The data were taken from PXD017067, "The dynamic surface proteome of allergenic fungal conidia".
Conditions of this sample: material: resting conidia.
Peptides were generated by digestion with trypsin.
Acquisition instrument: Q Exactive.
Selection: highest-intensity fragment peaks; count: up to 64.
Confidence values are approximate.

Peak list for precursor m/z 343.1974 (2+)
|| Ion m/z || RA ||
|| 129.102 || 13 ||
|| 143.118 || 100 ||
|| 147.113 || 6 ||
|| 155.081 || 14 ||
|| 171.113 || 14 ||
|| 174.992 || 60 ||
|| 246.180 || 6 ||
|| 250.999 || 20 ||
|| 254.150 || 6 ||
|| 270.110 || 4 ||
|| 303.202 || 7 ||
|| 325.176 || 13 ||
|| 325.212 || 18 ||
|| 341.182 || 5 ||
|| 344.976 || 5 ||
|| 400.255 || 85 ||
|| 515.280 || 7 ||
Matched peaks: 147.113 y1+; 246.180 y2+; 303.202 y3+; 400.255 y4+; 515.280 y5+; 171.113 b2+; 129.102 y1-H2O+; 143.118 a2+; 155.081 int. PG; 254.150 int. PGV; 270.110 int. DPG
ID: GIDPGVK, 0.75 or PGVEGVK, 0.20
The fragments do not clearly separate these candidates.
Observed mass: 684.380 Da